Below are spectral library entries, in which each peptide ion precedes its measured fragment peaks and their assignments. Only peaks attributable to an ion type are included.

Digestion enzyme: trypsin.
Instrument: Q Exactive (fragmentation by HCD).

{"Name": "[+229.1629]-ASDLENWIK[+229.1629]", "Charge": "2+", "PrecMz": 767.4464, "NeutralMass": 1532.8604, "ions": [[159.09, 12, "imm W"], [230.17, 100, "tag ion"], [273.21, 6, "a(1)"], [301.21, 16, "b(1)"], [376.28, 67, "y(1)"], [489.37, 23, "y(2)"], [503.27, 27, "b(3)"], [616.36, 9, "b(4)"], [675.45, 7, "y(3)"], [717.41, 6, "a(5)"], [745.40, 18, "b(5)"], [758.44, 9, "p-H2O++"], [789.48, 9, "y(4)"], [831.45, 9, "a(6)"], [859.44, 24, "b(6)"], [918.54, 6, "y(5)"], [1017.53, 11, "a(7)"], [1031.61, 6, "y(6)"], [1045.53, 10, "b(7)"], [1158.60, 11, "b(8)"]]}
Estimated probability: 0.99

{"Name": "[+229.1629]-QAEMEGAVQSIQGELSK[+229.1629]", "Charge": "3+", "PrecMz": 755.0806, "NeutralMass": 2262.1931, "ions": [[101.07, 11, "imm Q"], [102.06, 7, "imm E"], [104.05, 4, "imm M"], [158.09, 3, "QG-CO internal"], [169.06, 3, "EG-H2O internal"], [173.13, 10, "SI-CO internal"], [186.09, 6, "QG internal"], [187.07, 4, "EG internal"], [198.09, 16, "QS-H2O internal"], [201.13, 6, "SI internal"], [216.10, 6, "QS internal"], [228.14, 9, "VQ internal"], [230.17, 40, "tag ion"], [242.15, 3, "IQ internal"], [261.09, 4, "EM internal"], [297.12, 3, "QGE-H2O internal"], [297.16, 10, "VQS-H2O internal"], [311.17, 8, "QSI-H2O internal"], [315.13, 7, "QGE internal"], [315.17, 4, "VQS internal"], [318.12, 4, "MEG internal"], [329.18, 3, "QSI internal"], [330.24, 3, "a(1)"], [358.23, 13, "b(1)"], [376.28, 37, "y(1)"], [429.27, 9, "b(2)"], [436.76, 7, "y(6)-H2O++"], [463.31, 57, "y(2)"], [530.32, 4, "a(3)"], [558.31, 33, "b(3)"], [576.40, 32, "y(3)"], [661.36, 3, "a(4)"], [671.34, 4, "b(4)-H2O"], [689.36, 22, "b(4)"], [705.44, 12, "y(4)"], [744.45, 3, "y(5)-H2O"], [762.46, 53, "y(5)"], [790.41, 4, "a(5)"], [818.40, 21, "b(5)"], [872.51, 8, "y(6)-H2O"], [873.50, 15, "y(6)-NH3"], [875.42, 54, "b(6)"], [890.52, 28, "y(6)"], [918.46, 19, "a(7)"], [928.45, 3, "b(7)-H2O"], [946.46, 100, "b(7)"], [1003.61, 6, "y(7)"], [1017.53, 4, "a(8)"], [1045.53, 32, "b(8)"], [1090.64, 8, "y(8)"], [1173.59, 10, "b(9)"], [1242.61, 11, "b(10)-H2O"], [1260.62, 4, "b(10)"]]}
Estimated probability: 0.99

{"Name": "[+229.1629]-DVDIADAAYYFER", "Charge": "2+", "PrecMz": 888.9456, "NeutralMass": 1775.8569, "ions": [[120.08, 42, "imm F"], [136.08, 84, "imm Y"], [143.08, 9, "AA internal"], [175.12, 42, "y(1)"], [230.17, 58, "tag ion"], [345.20, 59, "b(1)"], [416.27, 23, "a(2)"], [444.27, 15, "b(2)"], [559.30, 100, "b(3)"], [644.39, 11, "a(4)"], [672.38, 28, "b(4)"], [743.42, 24, "b(5)"], [840.44, 11, "b(6)-H2O"], [858.45, 46, "b(6)"], [919.44, 94, "y(7)"], [929.48, 30, "b(7)"], [1000.52, 44, "b(8)"], [1218.58, 46, "y(10)"], [1432.68, 13, "y(12)"]]}
Estimated probability: 0.99